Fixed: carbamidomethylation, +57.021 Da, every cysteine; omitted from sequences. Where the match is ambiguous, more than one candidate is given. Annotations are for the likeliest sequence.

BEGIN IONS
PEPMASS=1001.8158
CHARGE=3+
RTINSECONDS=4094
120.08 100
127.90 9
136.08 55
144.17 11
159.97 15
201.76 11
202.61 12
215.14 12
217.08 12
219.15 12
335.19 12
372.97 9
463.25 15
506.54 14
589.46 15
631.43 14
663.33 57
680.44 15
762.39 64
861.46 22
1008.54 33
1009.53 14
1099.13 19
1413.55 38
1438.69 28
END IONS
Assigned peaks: 335.19 -> y3 | 463.25 -> y4 | 663.33 -> y6 | 762.39 -> y7 | 861.46 -> y8 | 1008.54 -> y9 | 215.14 -> b2 | 217.08 -> int TD | 120.08 -> imm F | 136.08 -> imm Y
Potential peptides:
1. LTDLEAHPESYSGFYDAVFVVAEQSTK, 90%
Modifications: none
Molecular formula: C136H199N31O46
Monoisotopic mass: 3002.4185 Da
Error: +2.3 ppm
Backbone bonds with an ion: 7 of 26
From protein: Uncharacterized protein (TPHV1_310012, A0A0B7GV42)
Observed mass: 3002.426 Da
Order not shown by the fragments: L1-T2, D3-V18, A22-E23, S25-K27

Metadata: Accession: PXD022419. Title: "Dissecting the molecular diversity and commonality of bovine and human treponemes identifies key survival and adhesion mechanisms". Sample details: organism: Treponema pedis; material: cell pellet. Proteolytic enzyme: trypsin. Source instrument: Q Exactive.